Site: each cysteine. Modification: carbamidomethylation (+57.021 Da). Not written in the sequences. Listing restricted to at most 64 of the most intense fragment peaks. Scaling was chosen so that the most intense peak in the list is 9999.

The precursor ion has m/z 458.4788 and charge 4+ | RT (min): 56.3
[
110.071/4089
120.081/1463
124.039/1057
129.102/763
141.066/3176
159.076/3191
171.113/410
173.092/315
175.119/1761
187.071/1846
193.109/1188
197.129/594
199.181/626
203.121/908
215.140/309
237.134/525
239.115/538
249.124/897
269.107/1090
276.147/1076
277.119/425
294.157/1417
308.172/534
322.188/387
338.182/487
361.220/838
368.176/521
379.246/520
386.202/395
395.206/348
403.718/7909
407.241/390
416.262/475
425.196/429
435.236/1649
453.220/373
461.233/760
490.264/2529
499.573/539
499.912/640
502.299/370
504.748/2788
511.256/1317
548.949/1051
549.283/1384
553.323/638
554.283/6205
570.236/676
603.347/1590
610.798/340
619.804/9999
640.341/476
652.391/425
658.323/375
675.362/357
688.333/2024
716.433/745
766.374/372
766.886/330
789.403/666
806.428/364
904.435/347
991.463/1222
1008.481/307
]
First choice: GELGVHMVSDGGTRPYR (confidence 99%)
Modified residues: none; Theoretical neutral mass: 1829.8843 Da; Matched intensity: 68%; Order not fixed by the main ion series: G1-E2, G4-V5, G11-R14
Fragment matches: 175.119 (y1), 338.182 (y2), 435.236 (y3), 806.428 (y7), 403.718 (y7^2), 461.233 (y8^2), 1008.481 (y9), 504.748 (y9^2), 554.283 (y10^2), 619.804 (y11^2), 688.333 (y12^2), 766.374 (y14^2), 511.256 (y14^3), 548.949 (y15^3), 187.071 (b2), 675.362 (y5-NH3), 789.403 (y7-NH3), 395.206 (y7-NH3^2), 904.435 (y8-NH3), 991.463 (y9-NH3), 610.798 (y11-H2O^2), 159.076 (a2), 171.113 (internal LG), 237.134 (internal VH), 269.107 (internal HM), 294.157 (internal GVH), 368.176 (internal VHM), 407.241 (internal LGVH), 425.196 (internal GVHM), 110.071 (imm H), 549.283 (y15^3 iso1)
Another precursor seems to contribute: EALIESVR (2+), giving 361.220 (y3), 490.264 (y4), 603.347 (y5), 716.433 (y6)

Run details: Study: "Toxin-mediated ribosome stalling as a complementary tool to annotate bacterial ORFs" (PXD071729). Sampled organism(s): Mycobacterium tuberculosis H37Rv. Digestion: trypsin. Instrument | Orbitrap Eclipse.